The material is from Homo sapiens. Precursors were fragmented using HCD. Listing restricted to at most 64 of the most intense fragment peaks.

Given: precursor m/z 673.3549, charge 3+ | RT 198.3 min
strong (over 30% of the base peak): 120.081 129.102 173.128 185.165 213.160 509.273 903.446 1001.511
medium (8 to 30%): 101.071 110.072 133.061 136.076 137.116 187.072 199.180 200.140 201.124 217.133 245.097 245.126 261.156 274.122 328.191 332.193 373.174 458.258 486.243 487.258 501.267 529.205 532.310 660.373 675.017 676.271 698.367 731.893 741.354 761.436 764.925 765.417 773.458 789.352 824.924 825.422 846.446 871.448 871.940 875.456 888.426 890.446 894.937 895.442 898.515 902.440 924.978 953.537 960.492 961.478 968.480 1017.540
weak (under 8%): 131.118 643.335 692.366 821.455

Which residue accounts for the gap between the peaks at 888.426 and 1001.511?
The spacing of 113.085 matches leucine or isoleucine (L/I), whose residue mass is 113.084.

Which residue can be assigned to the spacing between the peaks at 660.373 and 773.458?
The gap is 113.085, which matches leucine or isoleucine (L/I), residue mass 113.084.

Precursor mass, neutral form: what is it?
First m/z − 1.00728, then × 3: 2017.043 Da.

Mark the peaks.
- Imm-Q, 101.071
- Imm-H, 110.072
- Imm-F, 120.081
- y1, 133.061
- internal TV-CO, 173.128
- a2, 185.165
- internal AK, 200.140
- internal TV, 201.124
- b2, 213.160
- internal PM(+15.99), 245.097
- y2, 261.156
- b3, 328.191
- y3, 332.193
- y9^2+, 509.273
- internal DFEH, 529.205
- y5, 532.310
- y6-NH3, 643.335
- y6, 660.373
- b6, 741.354
- y7, 773.458
- y15-CH4SO^2+, 871.448
- b7, 888.426
- y15-NH3^2+, 894.937
- y15-NH3^2+ 13C, 895.442
- y15^2+, 903.446
- y9-CH4SO, 953.537
- b8, 1001.511
- y9, 1017.540

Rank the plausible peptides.
VLDFEHFLPM(+15.99)LQTVAKN, 99%

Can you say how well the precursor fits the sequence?
By calculation the m/z is 673.3520, which means an error of +4.3 ppm.

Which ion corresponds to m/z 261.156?
m/z 261.156 is assigned as y2, that is, the last 2 residues (KN), charge 1+.